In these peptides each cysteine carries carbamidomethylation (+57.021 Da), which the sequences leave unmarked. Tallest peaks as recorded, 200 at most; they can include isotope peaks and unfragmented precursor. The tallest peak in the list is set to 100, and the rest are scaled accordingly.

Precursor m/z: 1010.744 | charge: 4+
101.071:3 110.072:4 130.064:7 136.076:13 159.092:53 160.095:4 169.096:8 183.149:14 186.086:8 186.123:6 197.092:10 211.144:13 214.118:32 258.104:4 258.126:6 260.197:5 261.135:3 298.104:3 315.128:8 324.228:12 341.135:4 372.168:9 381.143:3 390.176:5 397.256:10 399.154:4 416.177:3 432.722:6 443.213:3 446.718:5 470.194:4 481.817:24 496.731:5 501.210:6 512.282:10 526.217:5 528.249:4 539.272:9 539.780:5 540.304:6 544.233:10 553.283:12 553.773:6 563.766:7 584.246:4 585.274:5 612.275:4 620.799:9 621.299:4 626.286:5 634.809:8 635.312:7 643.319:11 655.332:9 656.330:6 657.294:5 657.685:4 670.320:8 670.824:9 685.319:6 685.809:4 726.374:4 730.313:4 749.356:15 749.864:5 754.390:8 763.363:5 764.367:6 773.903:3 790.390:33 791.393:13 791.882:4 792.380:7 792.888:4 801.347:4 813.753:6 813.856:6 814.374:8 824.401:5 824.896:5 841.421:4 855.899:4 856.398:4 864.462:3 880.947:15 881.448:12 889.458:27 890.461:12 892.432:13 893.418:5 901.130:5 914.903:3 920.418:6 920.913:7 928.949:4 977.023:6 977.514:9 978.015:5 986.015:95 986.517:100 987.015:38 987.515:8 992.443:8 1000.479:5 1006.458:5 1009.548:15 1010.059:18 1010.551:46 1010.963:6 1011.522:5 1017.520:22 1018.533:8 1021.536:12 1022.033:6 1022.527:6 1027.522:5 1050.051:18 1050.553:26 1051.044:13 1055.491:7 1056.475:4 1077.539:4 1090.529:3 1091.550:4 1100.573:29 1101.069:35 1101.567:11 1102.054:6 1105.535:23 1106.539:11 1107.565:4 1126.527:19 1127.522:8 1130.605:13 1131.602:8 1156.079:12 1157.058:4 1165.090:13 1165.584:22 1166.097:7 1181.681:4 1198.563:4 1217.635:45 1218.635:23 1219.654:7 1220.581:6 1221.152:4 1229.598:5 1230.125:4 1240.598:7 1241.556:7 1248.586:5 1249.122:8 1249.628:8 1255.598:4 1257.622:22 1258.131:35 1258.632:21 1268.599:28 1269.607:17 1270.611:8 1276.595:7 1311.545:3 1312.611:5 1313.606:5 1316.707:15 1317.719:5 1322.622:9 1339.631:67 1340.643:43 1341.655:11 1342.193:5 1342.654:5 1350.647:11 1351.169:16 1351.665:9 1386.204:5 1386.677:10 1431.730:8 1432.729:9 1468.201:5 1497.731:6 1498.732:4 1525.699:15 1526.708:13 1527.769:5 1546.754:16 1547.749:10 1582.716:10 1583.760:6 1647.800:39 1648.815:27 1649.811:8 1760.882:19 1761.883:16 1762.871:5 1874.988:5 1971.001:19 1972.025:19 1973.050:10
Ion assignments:
260.197  y2
397.256  y3
512.282  y4
643.319  y5
790.390  y6
889.458  y7
1017.520  y8
1130.605  y9
1217.635  y10
1316.707  y11
1431.730  y12
1546.754  y13
1647.800  y14
824.401  y14^2
1760.882  y15
880.947  y15^2
1971.001  y17
986.015  y17^2
657.685  y17^3
1021.536  y18^2
1050.051  y19^2
1100.573  y20^2
1165.090  y21^2
1257.622  y23^2
1350.647  y24^2
1386.204  y25^2
214.118  b2
764.367  b7
992.443  b9
496.731  b9^2
1105.535  b10
553.283  b10^2
1268.599  b11
634.809  b11^2
1339.631  b12
670.320  b12^2
1525.699  b13
763.363  b13^2
1582.716  b14
791.882  b14^2
855.899  b15^2
920.418  b16^2
626.286  y5-17
1000.479  y8-17
977.023  y17-18^2
977.514  y17-17^2
1091.550  y20-18^2
1156.079  y21-18^2
1220.581  y22-17^2
1249.122  y23-17^2
197.092  b2-17
1322.622  b12-17
186.123  a2
1077.539  a10
1240.598  a11
169.096  internal AP
183.149  internal PI-28
186.086  internal GQ
211.144  internal PI
258.126  internal AW
315.128  internal GQE
324.228  internal PIL
372.168  internal WGQ
416.177  internal GQET
501.210  internal WGQE
540.304  internal PILTD
655.332  internal PILTDD
101.071  immonium Q
110.072  immonium H
136.076  immonium Y
159.092  immonium W
160.095  immonium W M+1
635.312  b11^2 M+1
656.330  internal PILTDD M+1
670.824  b12^2 M+1
791.393  y6 M+1
792.380  b14^2 M+1
792.888  b14^2 M+2
824.896  y14^2 M+1
856.398  b15^2 M+1
881.448  y15^2 M+1
890.461  y7 M+1
920.913  b16^2 M+1
978.015  y17-17^2 M+1
986.517  y17^2 M+1
987.015  y17^2 M+2
987.515  y17^2 M+3
1018.533  y8 M+1
1022.033  y18^2 M+1
1022.527  y18^2 M+2
1050.553  y19^2 M+1
1101.069  y20^2 M+1
1101.567  y20^2 M+2
1106.539  b10 M+1
1131.602  y9 M+1
1165.584  y21^2 M+1
1218.635  y10 M+1
1249.628  y23-17^2 M+1
1258.131  y23^2 M+1
1258.632  y23^2 M+2
1269.607  b11 M+1
1270.611  b11 M+2
1317.719  y11 M+1
1340.643  b12 M+1
1341.655  b12 M+2
1342.654  b12 M+3
1432.729  y12 M+1
1526.708  b13 M+1
1547.749  y13 M+1
1648.815  y14 M+1
1649.811  y14 M+2
1761.883  y15 M+1
1762.871  y15 M+2
Proposed peptide: VNPSQTHNNLYAWGQETGAPILTDDVSLQVFMDHLK as its M+1 isotope
Est. probability: 65%
Runners-up: VNPSQTHNNLYAWGQ[Deamidated]ETGAPILTDDVSLQVFMDHLK (confidence 20%)
Protein: Protein transport protein Sec23B (SEC23B, Q15437) | Location: 724-759 | Protein's organism: Homo sapiens

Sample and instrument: The biological source of the sample is Homo sapiens. Digestion enzyme: trypsin. Precursor fragmentation: HCD.